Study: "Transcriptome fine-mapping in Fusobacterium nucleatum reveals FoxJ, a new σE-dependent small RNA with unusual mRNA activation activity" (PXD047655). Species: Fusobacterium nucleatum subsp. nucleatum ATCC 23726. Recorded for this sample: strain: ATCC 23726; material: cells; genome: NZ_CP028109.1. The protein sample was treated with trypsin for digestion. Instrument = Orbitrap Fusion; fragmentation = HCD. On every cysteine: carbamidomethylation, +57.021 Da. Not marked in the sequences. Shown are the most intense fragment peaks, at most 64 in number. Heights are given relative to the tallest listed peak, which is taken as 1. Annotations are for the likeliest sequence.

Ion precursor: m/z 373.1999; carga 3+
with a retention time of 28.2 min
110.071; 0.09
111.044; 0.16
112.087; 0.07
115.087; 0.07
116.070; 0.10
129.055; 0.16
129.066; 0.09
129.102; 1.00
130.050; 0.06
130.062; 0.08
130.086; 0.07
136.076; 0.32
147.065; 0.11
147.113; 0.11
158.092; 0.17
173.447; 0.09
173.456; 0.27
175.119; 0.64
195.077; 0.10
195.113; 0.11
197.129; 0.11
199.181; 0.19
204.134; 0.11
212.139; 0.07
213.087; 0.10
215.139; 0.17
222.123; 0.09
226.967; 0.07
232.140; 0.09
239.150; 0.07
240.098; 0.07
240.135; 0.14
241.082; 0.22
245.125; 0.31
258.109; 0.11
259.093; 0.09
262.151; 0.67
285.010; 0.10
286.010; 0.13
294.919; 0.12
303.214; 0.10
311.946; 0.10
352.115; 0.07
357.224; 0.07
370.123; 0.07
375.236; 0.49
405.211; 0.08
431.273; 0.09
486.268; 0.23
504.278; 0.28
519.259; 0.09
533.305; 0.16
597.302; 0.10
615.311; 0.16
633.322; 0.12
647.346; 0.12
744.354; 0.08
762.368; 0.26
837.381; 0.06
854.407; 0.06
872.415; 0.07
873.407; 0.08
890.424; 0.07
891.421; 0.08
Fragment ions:
ion	m/z
R-17 immonium	112.087
y1-17	158.092
y1	175.119
y2-17	245.125
y2	262.151
y3-18	357.224
y3	375.236
y4-18	486.268
y4	504.278
y5-18	615.311
y5	633.322
y6-18	744.354
y6	762.368
y7-18	872.415
y7	890.424
y7 13C	891.421
Putative peptide: VKQEEELSR, high, 99%
Mods: none | Chemical formula: C46H80N14O18 | Calculated mass: 1116.5775 Da | Precursor error: +0.3 ppm | Matched intensity: 38% | Backbone bonds with an ion: 7 of 8 | Protein match: Ribonuclease Y (rny, Q8RHT2) | Residues: 126-134 | Observed mass: 1116.578 Da | Stretches of unproven order: V1-K2